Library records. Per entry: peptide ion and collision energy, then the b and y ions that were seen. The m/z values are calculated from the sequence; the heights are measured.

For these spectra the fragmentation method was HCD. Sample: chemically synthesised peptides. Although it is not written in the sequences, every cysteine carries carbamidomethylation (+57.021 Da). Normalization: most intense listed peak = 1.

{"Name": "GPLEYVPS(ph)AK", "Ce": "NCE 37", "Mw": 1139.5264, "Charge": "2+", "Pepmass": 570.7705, "peak_mz": [147.113,155.081,218.150,268.166,385.148,397.208,482.201,560.271,581.269,659.340,744.333,873.375,986.459], "I": [0.25,1.00,0.07,0.24,0.03,0.10,0.14,0.03,0.03,0.01,0.02,0.01,0.01], "ion": ["y1","b2","y2","b3","y3","b4","y4","b5","y5","b6","y6","y7","y8"]}

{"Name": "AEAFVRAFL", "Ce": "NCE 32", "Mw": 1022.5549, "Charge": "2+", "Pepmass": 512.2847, "peak_mz": [132.102,201.087,272.124,279.170,376.726,506.309,605.377,674.362,745.399,752.445,823.482,892.468,952.525], "I": [0.05,0.54,0.13,0.02,0.01,0.13,0.31,0.04,0.06,0.43,1.00,0.04,0.04], "ion": ["y1","b2","b3","y2","y6²⁺","y4","y5","b6","b7","y6","y7","b8","y8"]}

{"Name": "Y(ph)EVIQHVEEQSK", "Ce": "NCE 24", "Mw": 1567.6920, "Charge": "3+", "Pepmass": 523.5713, "peak_mz": [147.113,373.080,428.712,472.148,491.246,492.741,549.283,585.232,598.817,620.289,663.338,719.357,856.416], "I": [0.01,0.43,0.10,0.10,0.01,0.17,0.78,0.02,1.00,0.05,0.17,0.05,0.09], "ion": ["y1","b2","y7²⁺","b3","y4","y8²⁺","y9²⁺","b4","y10²⁺","y5","y11²⁺","y6","y7"]}

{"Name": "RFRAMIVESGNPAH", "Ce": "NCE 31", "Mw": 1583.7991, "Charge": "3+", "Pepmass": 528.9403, "peak_mz": [156.077,227.114,324.167,437.758,502.279,545.795,574.306,582.263,631.327,679.854,711.306,715.372], "I": [1.00,0.05,0.11,0.03,0.08,0.03,0.13,0.02,1.00,0.26,0.02,0.83], "ion": ["y1","y2","y3","b7²⁺","b8²⁺","b9²⁺","b10²⁺","y6","b11²⁺","b12²⁺","y7","b13²⁺"]}

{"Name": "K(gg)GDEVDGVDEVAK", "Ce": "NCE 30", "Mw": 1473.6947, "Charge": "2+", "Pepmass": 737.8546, "peak_mz": [147.113,218.150,300.167,317.218,415.194,446.261,457.714,515.228,544.236,561.288,579.749,643.305,660.356,717.378,758.332,815.353,832.405,914.421,931.473,1029.448,1060.516,1158.491,1175.543,1232.564,1257.559,1328.596], "I": [0.31,0.59,0.24,0.19,0.29,0.31,0.04,0.06,0.25,0.36,0.08,0.39,0.08,0.61,0.30,0.08,1.00,0.21,0.55,0.16,0.29,0.19,0.42,0.45,0.13,0.09], "ion": ["y1","y2","b2","y3","b3","y4","b8²⁺","b9²⁺","b4","y5","b10²⁺","b5","y6","y7","b6","b7","y8","b8","y9","b9","y10","b10","y11","y12","b11","b12"]}

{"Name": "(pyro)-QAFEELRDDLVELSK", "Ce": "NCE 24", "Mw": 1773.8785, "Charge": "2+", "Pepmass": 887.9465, "peak_mz": [147.113,234.145,347.229,459.187,476.271,544.238,575.340,588.230,594.335,600.780,650.314,658.856,688.424,701.314,714.836,723.378,771.378,796.912,803.451,814.894,857.415,918.478,972.442,1074.579,1087.469,1200.553,1299.622,1428.664,1541.748,1628.780], "I": [0.38,1.00,0.77,0.04,0.63,0.03,0.15,0.08,0.34,0.19,0.34,0.28,0.38,0.03,0.29,0.03,0.09,0.03,0.17,0.19,0.05,0.07,0.21,0.03,0.35,0.26,0.43,0.66,0.47,0.25], "ion": ["y1","y2","y3","b4","y4","b9²⁺","y5","b5","y10²⁺","b10²⁺","b11²⁺","y11²⁺","y6","b6","b12²⁺","y12²⁺","b13²⁺","y13²⁺","y7","b14²⁺","b7","y8","b8","y9","b9","b10","b11","b12","b13","b14"]}

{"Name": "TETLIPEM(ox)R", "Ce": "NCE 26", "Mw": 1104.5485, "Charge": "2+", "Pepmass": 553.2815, "peak_mz": [175.119,231.098,332.145,445.229,548.250,558.313,661.334,774.418,875.466], "I": [0.01,0.23,0.16,0.25,1.00,0.13,0.24,0.12,0.33], "ion": ["y1","b2","b3","b4","y4","b5","y5","y6","y7"]}

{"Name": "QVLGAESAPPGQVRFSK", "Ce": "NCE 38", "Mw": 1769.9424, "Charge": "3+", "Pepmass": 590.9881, "peak_mz": [147.113,228.134,234.145,341.218,381.213,411.235,459.761,469.277,508.288,537.314,636.383,685.352,687.362,764.441,772.415,821.463,918.516,1015.568,1086.605,1173.637], "I": [0.04,0.18,0.02,0.05,0.22,0.02,0.45,0.02,0.92,0.04,0.07,0.01,0.01,0.05,0.03,0.24,1.00,0.84,0.07,0.07], "ion": ["y1","b2","y2","b3","y3","y7²⁺","y8²⁺","b5","y9²⁺","y4","y5","b7","y13²⁺","y6","y15²⁺","y7","y8","y9","y10","y11"]}

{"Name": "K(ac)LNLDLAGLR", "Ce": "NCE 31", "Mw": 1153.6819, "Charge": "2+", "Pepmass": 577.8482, "peak_mz": [175.119,284.197,345.224,398.240,416.262,511.324,529.346,626.351,644.373,739.435,757.457,871.500,984.584], "I": [0.06,0.22,0.10,0.20,0.12,0.05,0.20,0.04,0.31,0.01,0.24,1.00,0.19], "ion": ["y1","b2","y3","b3","y4","b4","y5","b5","y6","b6","y7","y8","y9"]}

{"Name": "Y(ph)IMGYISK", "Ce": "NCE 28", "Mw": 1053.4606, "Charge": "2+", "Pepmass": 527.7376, "peak_mz": [147.113,234.145,347.229,349.681,357.121,488.161,510.292,545.183,567.314,698.354,708.246,811.438], "I": [0.05,0.22,0.12,0.01,0.30,0.03,0.05,0.02,0.48,1.00,0.02,0.06], "ion": ["y1","y2","y3","y6²⁺","b2","b3","y4","b4","y5","y6","b5","y7"]}